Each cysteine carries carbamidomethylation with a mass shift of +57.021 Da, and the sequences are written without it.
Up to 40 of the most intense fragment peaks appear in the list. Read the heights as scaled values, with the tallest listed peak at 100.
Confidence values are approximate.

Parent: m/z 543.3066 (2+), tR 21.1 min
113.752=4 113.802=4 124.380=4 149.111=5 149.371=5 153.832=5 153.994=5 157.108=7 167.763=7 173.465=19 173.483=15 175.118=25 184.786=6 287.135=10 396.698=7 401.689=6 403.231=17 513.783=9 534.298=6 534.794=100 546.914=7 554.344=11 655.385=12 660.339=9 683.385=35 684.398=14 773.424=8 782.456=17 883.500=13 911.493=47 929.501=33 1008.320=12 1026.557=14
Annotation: 175.12 is y1, 403.23 is y3, 660.34 is y5, 773.42 is y6, 929.50 is y8, 554.34 is b5, 683.39 is b6, 782.46 is b7, 911.49 is b8, 157.11 is y1-18, 287.14 is y2-17, 883.50 is a8, 534.30 is p-18^2+, 534.79 is p-17^2+
Possible sequences:
1. RGVIQEVER | high
Modifications: none
Chemical formula: C45H80N16O15
Calculated monoisotopic mass: 1084.5989 Da
Error: -0.2 ppm
Source protein: 40S ribosomal protein S25 (rps25, B6K7G2)
Residues: 66-74
Measured neutral mass: 1084.599 Da
Order not fixed by the main ion series: G2-V3

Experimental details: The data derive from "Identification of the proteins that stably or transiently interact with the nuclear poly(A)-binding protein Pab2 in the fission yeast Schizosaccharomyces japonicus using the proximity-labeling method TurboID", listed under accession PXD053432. Organism(s): Schizosaccharomyces japonicus. Cells lysed in RIPA buffer; biotinylated proteins captured on streptavidin beads, trypsin-digested, desalted on SOLAµ plates; label-free nanoLC-MS/MS (Easy-nLC 1200, 60-min C18 gradient) on Orbitrap Fusion; MaxQuant search. Sample conditions: material: vegetative cells; genotype: parental strain (untagged); treatment: no bait (parental control); extract: streptavidin enrichment of biotinylated proteins. The peptides come from proteins digested with trypsin. Mass spectrometer: Orbitrap Fusion. Fragmentation method: HCD.